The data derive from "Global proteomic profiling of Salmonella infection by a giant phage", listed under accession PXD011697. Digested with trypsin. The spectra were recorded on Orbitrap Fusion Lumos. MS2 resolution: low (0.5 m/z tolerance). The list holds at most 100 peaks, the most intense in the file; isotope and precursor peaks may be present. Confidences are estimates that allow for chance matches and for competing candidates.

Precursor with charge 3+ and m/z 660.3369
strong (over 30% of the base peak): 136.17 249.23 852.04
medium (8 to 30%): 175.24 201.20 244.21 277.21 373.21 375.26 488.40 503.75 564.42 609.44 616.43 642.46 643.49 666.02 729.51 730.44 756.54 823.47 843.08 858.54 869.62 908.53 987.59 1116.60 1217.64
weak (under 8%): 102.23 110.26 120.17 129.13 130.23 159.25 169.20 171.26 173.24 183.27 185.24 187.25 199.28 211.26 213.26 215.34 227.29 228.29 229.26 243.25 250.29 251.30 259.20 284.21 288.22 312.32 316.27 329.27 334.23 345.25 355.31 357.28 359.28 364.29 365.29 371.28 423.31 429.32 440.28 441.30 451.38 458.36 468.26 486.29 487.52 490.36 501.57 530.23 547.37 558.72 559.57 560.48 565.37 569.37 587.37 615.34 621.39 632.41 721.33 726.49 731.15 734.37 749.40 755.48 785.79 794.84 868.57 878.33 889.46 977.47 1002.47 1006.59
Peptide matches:
  YLGGEELTEEEIKQ[+0.9840]ALR - 98%
Mods: deamidation on Q14 | Error: -0.3 ppm | Matched intensity: 52% | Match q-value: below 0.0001 | Order not shown by the fragments: G4-E5
Interpreted peaks: 852.04 [y15 2+], 136.17 [Imm-Y], 249.23 [a2], 1217.64 [y10], 277.21 [b2], 609.44 [y10 2+], 730.44 [y12 2+], 175.24 [y1], 666.02 [y11 2+], 987.59 [y8], 616.43 [y5], 373.21 [b4-H2O or y9 3+], 843.08 [y15-H2O 2+], 908.53 [y16 2+], 1116.60 [y9], 858.54 [y7], 488.40 [y4], 729.51 [y6], 823.47 [y14 2+], 359.28 [y3], 259.20 [b2-H2O], 288.22 [y2], 334.23 [b3]